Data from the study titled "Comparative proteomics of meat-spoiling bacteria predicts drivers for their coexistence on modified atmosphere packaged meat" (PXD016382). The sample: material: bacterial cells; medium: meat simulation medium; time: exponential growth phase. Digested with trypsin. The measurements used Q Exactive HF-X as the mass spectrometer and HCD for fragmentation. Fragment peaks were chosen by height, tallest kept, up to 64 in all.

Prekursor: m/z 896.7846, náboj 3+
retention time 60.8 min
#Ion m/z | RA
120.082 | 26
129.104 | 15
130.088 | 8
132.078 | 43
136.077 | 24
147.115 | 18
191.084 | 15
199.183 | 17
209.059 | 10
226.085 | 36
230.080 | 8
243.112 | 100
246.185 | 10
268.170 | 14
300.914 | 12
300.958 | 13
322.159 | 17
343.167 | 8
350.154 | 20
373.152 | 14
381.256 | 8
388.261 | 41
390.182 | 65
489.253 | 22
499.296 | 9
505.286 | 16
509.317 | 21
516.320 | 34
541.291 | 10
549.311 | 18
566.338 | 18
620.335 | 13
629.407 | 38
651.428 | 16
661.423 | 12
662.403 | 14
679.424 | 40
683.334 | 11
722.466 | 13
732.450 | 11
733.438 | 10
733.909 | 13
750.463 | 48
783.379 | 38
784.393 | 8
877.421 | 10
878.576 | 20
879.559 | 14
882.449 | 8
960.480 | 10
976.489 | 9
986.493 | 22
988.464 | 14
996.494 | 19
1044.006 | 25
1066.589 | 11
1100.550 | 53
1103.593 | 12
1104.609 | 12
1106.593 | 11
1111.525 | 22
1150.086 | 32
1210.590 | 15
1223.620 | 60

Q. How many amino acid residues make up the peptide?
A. Residue count: 22.

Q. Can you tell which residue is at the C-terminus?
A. That is lysine (K).

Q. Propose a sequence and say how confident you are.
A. NQFVLDFSREEIVDNVYDQMVK
Confidence in the match: 99%
Could also be: none in contention

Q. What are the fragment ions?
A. 147.115: y1 | 246.185: y2 | 505.286: y4 | 783.379: y6 | 882.449: y7 | 996.494: y8 | 1111.525: y9 | 1210.590: y10 | 986.493: y16++ | 1044.006: y17++ | 1100.550: y18++ | 1150.086: y19++ | 1223.620: y20++ | 243.112: b2 | 390.182: b3 | 489.253: b4 | 683.334: b11++ | 129.104: y1-H2O | 130.088: y1-NH3 | 226.085: b2-NH3 | 373.152: b3-NH3 | 230.080: int DN | 120.082: imm(F) | 136.077: imm(Y)

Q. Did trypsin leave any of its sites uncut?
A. The number of missed sites is 1: after R9.

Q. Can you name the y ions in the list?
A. y1, y2, y4, y6, y7, y8, y9, y10, y16, y17, y18, y19 and y20.